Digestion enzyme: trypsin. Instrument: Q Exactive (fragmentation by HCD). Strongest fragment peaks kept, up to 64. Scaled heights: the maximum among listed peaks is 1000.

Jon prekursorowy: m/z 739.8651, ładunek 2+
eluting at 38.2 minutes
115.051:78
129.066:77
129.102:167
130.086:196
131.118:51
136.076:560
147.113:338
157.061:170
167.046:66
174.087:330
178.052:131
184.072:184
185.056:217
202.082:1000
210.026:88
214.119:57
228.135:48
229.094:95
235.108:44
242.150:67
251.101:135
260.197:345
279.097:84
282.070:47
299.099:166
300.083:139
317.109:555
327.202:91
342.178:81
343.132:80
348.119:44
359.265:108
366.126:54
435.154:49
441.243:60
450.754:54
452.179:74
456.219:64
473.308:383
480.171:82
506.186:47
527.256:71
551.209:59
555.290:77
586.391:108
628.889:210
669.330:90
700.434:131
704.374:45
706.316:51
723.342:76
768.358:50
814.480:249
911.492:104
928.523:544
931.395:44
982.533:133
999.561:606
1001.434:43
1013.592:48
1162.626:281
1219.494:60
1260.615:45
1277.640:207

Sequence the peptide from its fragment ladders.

The precursor ion at m/z 739.8651 carries charge 2+, so its neutral mass is 1477.716 Da.

y ladder as read from the C-terminus, with water plus a proton (19.018) as the base:
y1 147.113: +128.095 = K
y2 260.197: +113.084 = L/I
y3 359.265: +99.068 = V
y4 473.308: +114.043 = N
y5 586.391: +113.083 = L/I
y6 700.434: +114.043 = N
y7 814.480: +114.046 = N
y8 928.523: +114.043 = N
y9 999.561: +71.038 = A
y10 1162.626: +163.065 = Y
y11 1277.640: +115.014 = D
Last y ion to MH+: 201.08 = tentatively N + S, order unknown

b series from the N-terminal end, starting value H+ (1.007):
b2 202.082: +201.075 = tentatively N + S, order unknown
b3 317.109: +115.027 = D
b4 480.171: +163.062 = Y
b5 551.209: +71.038 = A

Partial sequence: <gap 201.075>DYANNNLNVLK. L is written for L/I.

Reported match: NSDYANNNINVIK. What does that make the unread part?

201.075 Da is NS, whose residues add up to 201.075.
Total: 1477.716 Da calculated, 1477.716 Da from the precursor.

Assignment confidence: high
Fragment assignments: 129.10 y1-18, 130.09 y1-17, 136.08 immonium Y, 147.11 y1, 174.09 a2, 184.07 b2-18, 185.06 b2-17, 202.08 b2, 214.12 int. NV, 228.14 int. NI, 229.09 int. NN, 235.11 int. YA, 251.10 int. DY-28, 260.20 y2, 279.10 int. DY, 299.10 b3-18, 300.08 b3-17, 317.11 b3, 327.20 int. INV, 342.18 int. NNI, 348.12 int. SDY-18, 359.27 y3, 366.13 int. SDY, 441.24 int. NINV, 452.18 a4, 456.22 int. NNNI, 473.31 y4, 480.17 b4, 551.21 b5, 586.39 y5, 700.43 y6, 814.48 y7, 911.49 y8-17, 928.52 y8, 982.53 y9-17, 999.56 y9, 1162.63 y10, 1260.62 y11-17, 1277.64 y11